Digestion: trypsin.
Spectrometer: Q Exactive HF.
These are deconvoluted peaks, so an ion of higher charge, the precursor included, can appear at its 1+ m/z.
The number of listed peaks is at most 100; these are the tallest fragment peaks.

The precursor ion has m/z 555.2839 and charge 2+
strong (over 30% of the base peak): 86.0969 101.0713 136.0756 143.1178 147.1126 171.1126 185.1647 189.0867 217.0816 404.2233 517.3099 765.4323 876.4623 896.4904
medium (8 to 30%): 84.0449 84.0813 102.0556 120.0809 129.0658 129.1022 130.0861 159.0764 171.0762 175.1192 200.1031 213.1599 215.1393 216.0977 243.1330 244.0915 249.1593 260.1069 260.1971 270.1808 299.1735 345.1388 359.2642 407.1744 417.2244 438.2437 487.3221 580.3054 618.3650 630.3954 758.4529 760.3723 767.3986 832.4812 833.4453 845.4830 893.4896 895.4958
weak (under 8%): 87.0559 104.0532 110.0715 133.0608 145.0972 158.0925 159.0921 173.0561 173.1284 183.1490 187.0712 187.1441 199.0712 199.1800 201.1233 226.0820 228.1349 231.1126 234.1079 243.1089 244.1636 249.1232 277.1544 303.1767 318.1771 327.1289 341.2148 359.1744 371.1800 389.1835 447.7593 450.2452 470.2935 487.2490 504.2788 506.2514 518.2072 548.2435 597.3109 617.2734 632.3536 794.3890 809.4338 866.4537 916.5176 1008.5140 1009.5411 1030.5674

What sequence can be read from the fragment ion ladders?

The precursor has m/z 555.2839 and charge 2+, which gives a neutral mass of 1108.553 Da.

y ladder, starting at 19.018 for water plus a proton, read from the C-terminus:
y1 147.1126: +128.0948 = K
y2 260.1971: +113.0845 = L/I
y3 359.2642: +99.0671 = V
y4 487.3221: +128.0579 = Q
y5 618.3650: +131.0429 = M
y6 765.4323: +147.0673 = F
y7 893.4896: +128.0573 = Q
y8 1008.5140: +115.0244 = D
Subtract the last y ion from the whole peptide (MH+): 101.05 = T

b ions in order from the N-terminus, measured from a proton (1.007):
b2 217.0816: +216.0743 = possibly D + T, or E + S (order not shown)
b3 345.1388: +128.0572 = Q

Peptide matched to the spectrum: TDQFMQVLK, computed mass 1108.559 Da. These steps cannot tell L from I.

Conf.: confident, 99%
Ion assignments: y(1) = 147.1126; y(2) = 260.1971; y(3) = 359.2642; y(4) = 487.3221; y(4)++ = 244.1636; y(5) = 618.3650; y(6) = 765.4323; y(7) = 893.4896; y(8) = 1008.5140; b(2) = 217.0816; b(3) = 345.1388; y(1)-H2O = 129.1022; y(1)-NH3 = 130.0861; y(4)-NH3 = 470.2935; y(7)-NH3 = 876.4623; b(2)-H2O = 199.0712; b(3)-H2O = 327.1289; a(2) = 189.0867; int. QVL = 341.2148; int. MQV = 359.1744; int. QFM = 407.1744; Imm-Q-NH3 = 84.0449; Imm-K-NH3 = 84.0813; Imm-L/I = 86.0969; Imm-Q = 101.0713; Imm-M = 104.0532; Imm-F = 120.0809